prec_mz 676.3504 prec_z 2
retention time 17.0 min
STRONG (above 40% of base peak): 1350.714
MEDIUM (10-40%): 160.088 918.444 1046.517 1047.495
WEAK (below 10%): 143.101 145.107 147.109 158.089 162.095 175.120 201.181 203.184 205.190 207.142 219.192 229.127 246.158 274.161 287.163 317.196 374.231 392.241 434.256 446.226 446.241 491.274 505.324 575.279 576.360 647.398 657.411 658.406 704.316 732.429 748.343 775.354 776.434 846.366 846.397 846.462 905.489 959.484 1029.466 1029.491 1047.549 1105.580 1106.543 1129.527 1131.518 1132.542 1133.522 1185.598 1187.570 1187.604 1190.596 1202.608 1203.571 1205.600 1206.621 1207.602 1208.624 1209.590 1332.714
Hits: {"[+304.2054]-EGLQNMEAR": "near certain, 99%"}
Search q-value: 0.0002; Protein match: Stress-induced-phosphoprotein 1 (Stip1, Q60864); Protein's organism: Mus musculus; Observed mass: 1350.686 Da; Order not fixed by the main ion series: M6-E7
Assigned peaks:
175.12 → y1
229.13 → y2-NH3
246.16 → y2
434.26 → b1
491.27 → b2
576.36 → a3
732.43 → b4
748.34 → y6
846.46 → b5
918.44 → y8
959.48 → b6-H2O
1106.54 → b7

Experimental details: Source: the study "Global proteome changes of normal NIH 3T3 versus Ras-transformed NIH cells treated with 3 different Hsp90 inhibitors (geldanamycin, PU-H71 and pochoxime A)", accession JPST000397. Sample species: Mus musculus. Recorded for this sample: material: cultured fibroblast cells; time: 24 h treatment; medium: DMEM with 10% fetal bovine serum; mixed in run: normal NIH-3T3 and Ras-transformed NIH-3T3 cells treated with vehicle (DMSO), geldanamycin, PU-H71 or pochoxime A. Protease: trypsin. Instrument: TripleTOF 5600.